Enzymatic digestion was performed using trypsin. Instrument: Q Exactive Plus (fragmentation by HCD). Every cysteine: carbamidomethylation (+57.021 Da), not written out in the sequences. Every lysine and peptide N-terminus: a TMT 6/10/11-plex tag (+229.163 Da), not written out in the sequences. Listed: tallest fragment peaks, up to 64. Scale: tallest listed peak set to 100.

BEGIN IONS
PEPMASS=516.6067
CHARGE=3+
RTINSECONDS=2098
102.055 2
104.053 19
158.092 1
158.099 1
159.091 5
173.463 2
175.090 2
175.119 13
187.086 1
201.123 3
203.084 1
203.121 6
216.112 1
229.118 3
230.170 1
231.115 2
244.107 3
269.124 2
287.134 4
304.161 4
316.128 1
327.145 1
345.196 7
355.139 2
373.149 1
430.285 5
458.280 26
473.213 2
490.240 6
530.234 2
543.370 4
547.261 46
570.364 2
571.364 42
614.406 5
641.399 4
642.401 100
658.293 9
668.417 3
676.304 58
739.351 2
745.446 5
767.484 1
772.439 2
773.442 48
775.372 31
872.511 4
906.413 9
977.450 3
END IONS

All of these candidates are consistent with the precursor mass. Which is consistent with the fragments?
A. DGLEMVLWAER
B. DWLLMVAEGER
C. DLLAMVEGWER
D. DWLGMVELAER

Selected: C, DLLAMVEGWER.

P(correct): 99%
Marked peaks: 102.055 = E immonium, 104.053 = M immonium, 158.092 = y1-17, 159.091 = W immonium, 175.090 = AM-28 internal, 175.119 = y1, 201.123 = VE-28 internal, 203.084 = AM internal, 203.121 = MV-28 internal, 216.112 = GW-28 internal, 229.118 = VE internal, 230.170 = whole tag, 231.115 = MV internal, 244.107 = GW internal, 287.134 = y2-17, 304.161 = y2, 316.128 = WE internal, 345.196 = b1, 355.139 = EGW-18 internal, 373.149 = EGW internal, 430.285 = a2, 458.280 = b2, 473.213 = y3-17, 490.240 = y3, 530.234 = y4-17, 543.370 = a3, 547.261 = y4, 571.364 = b3, 614.406 = a4, 642.401 = b4, 658.293 = y5-18, 676.304 = y5, 745.446 = a5, 773.442 = b5, 775.372 = y6, 872.511 = b6, 906.413 = y7, 977.450 = y8